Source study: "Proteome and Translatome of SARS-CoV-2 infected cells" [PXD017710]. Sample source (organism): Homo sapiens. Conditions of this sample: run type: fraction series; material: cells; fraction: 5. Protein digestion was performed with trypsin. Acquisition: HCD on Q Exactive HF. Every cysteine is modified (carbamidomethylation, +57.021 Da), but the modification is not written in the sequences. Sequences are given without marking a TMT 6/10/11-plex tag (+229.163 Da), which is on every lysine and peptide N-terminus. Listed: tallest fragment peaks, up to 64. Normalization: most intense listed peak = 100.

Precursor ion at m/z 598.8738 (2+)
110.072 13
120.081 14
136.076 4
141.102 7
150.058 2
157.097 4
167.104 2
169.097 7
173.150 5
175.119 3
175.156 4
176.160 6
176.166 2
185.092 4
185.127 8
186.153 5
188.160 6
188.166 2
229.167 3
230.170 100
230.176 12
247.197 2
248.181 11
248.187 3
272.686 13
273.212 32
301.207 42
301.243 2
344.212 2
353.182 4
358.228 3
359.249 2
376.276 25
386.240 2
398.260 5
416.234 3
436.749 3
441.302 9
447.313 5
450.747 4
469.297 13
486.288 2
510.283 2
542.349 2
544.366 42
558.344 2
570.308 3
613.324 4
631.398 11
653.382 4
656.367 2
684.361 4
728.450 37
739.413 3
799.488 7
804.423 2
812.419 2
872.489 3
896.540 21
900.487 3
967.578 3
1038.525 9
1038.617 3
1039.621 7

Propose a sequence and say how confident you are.
#1 APAPSPAK - 0.99

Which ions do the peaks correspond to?
376.276 [y(1)] | 447.313 [y(2)] | 544.366 [y(3)] | 631.398 [y(4)] | 728.450 [y(5)] | 799.488 [y(6)] | 896.540 [y(7)] | 301.207 [b(1)] | 398.260 [b(2)] | 469.297 [b(3)] | 653.382 [b(5)] | 359.249 [y(1)-NH3] | 273.212 [a(1)] | 441.302 [a(3)] | 141.102 [int(PA-CO)] | 157.097 [int(PS-CO)] | 169.097 [int(PA)] | 185.092 [int(PS)] | 353.182 [int(PAPS)] | 230.170 [intact tag]